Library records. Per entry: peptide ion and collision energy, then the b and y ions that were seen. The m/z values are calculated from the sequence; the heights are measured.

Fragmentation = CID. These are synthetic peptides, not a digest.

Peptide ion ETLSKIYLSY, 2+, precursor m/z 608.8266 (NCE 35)
182.081 (int. 240) = y1,
231.098 (int. 50) = b2,
269.113 (int. 1000) = y2,
280.158 (int. 20) = b5++,
344.182 (int. 20) = b3,
382.197 (int. 300) = y3,
431.214 (int. 80) = b4,
474.774 (int. 10) = b8++,
493.781 (int. 80) = y8++,
518.290 (int. 170) = b9++,
544.305 (int. 20) = y9++,
545.261 (int. 340) = y4,
559.309 (int. 70) = b5,
658.345 (int. 150) = y5,
672.393 (int. 150) = b6,
786.440 (int. 170) = y6,
835.456 (int. 190) = b7,
873.472 (int. 280) = y7,
948.540 (int. 480) = b8,
986.556 (int. 200) = y8,
1035.572 (int. 280) = b9

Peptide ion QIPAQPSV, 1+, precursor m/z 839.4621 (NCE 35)
302.171 (int. 50) = y3,
410.240 (int. 10) = b4,
430.230 (int. 30) = y4,
538.298 (int. 290) = b5,
598.320 (int. 1000) = y6,
635.351 (int. 20) = b6,
722.383 (int. 80) = b7

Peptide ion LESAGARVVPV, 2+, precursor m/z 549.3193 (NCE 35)
215.139 (int. 193) = y2,
243.134 (int. 398) = b2,
330.166 (int. 108) = b3,
384.740 (int. 48) = y8++,
401.203 (int. 133) = b4,
413.276 (int. 24) = y4,
428.256 (int. 96) = y9++,
458.225 (int. 96) = b5,
490.780 (int. 12) = b10++,
492.777 (int. 36) = y10++,
529.262 (int. 374) = b6,
569.377 (int. 1000) = y5,
640.414 (int. 289) = y6,
697.436 (int. 759) = y7,
768.473 (int. 193) = y8,
855.505 (int. 940) = y9,
984.547 (int. 12) = y10

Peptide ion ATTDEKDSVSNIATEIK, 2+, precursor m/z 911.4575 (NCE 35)
260.197 (int. 40) = y2,
389.239 (int. 80) = y3,
438.245 (int. 20) = y8++,
474.219 (int. 30) = b9++,
490.287 (int. 210) = y4,
517.735 (int. 20) = b10++,
518.209 (int. 100) = b5,
561.324 (int. 320) = y5,
574.757 (int. 30) = b11++,
588.809 (int. 10) = y11++,
631.299 (int. 60) = b12++,
646.304 (int. 80) = b6,
652.856 (int. 130) = y12++,
666.818 (int. 80) = b13++,
674.408 (int. 150) = y6,
717.341 (int. 610) = b14++,
761.331 (int. 360) = b7,
774.891 (int. 220) = y14++,
781.863 (int. 50) = b15++,
788.451 (int. 200) = y7,
825.415 (int. 390) = y15++,
838.405 (int. 110) = b16++,
848.363 (int. 170) = b8,
875.483 (int. 950) = y8,
947.432 (int. 280) = b9,
974.552 (int. 240) = y9,
1034.464 (int. 100) = b10,
1061.584 (int. 650) = y10,
1148.507 (int. 110) = b11,
1176.611 (int. 1000) = y11,
1261.591 (int. 220) = b12,
1304.706 (int. 320) = y12,
1332.628 (int. 110) = b13,
1433.748 (int. 150) = y13,
1548.775 (int. 40) = y14,
1562.718 (int. 180) = b15,
1649.823 (int. 10) = y15,
1675.802 (int. 70) = b16

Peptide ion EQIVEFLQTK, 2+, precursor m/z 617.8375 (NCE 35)
248.160 (int. 80) = y2,
258.108 (int. 80) = b2,
371.193 (int. 60) = b3,
376.219 (int. 220) = y3,
432.745 (int. 10) = y7++,
470.261 (int. 50) = b4,
489.303 (int. 350) = y4,
553.316 (int. 50) = y9++,
599.304 (int. 310) = b5,
636.372 (int. 640) = y5,
746.372 (int. 40) = b6,
765.414 (int. 1000) = y6,
859.456 (int. 50) = b7,
864.483 (int. 510) = y7,
977.567 (int. 200) = y8,
987.515 (int. 30) = b8,
1088.562 (int. 30) = b9,
1105.625 (int. 170) = y9

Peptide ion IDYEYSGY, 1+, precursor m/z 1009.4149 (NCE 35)
326.135 (int. 30) = y3,
392.182 (int. 140) = b3,
489.198 (int. 380) = y4,
521.224 (int. 290) = b4,
618.241 (int. 120) = y5,
684.288 (int. 970) = b5,
771.320 (int. 510) = b6,
781.304 (int. 350) = y6,
828.341 (int. 1000) = b7,
896.331 (int. 20) = y7

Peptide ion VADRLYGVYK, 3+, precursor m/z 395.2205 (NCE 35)
171.113 (int. 60) = b2,
310.176 (int. 20) = y2,
315.168 (int. 10) = y5++,
359.698 (int. 30) = b6++,
449.761 (int. 30) = y7++,
466.266 (int. 80) = y4,
507.274 (int. 590) = y8++,
542.793 (int. 1000) = y9++,
555.325 (int. 20) = b5,
629.329 (int. 20) = y5

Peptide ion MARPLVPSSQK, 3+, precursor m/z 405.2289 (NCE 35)
273.648 (int. 1000) = y5++,
285.165 (int. 30) = b5++,
334.699 (int. 740) = b6++,
383.226 (int. 20) = b7++,
449.235 (int. 40) = y4,
506.301 (int. 20) = y9++,
541.819 (int. 50) = y10++,
546.288 (int. 520) = y5,
569.323 (int. 170) = b5,
668.391 (int. 330) = b6

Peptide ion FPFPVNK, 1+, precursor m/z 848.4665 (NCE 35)
245.128 (int. 20) = b2,
261.156 (int. 70) = y2,
360.224 (int. 40) = y3,
392.197 (int. 60) = b3,
457.277 (int. 1000) = y4,
489.250 (int. 50) = b4,
588.318 (int. 210) = b5,
604.345 (int. 360) = y5,
701.398 (int. 120) = y6,
702.361 (int. 230) = b6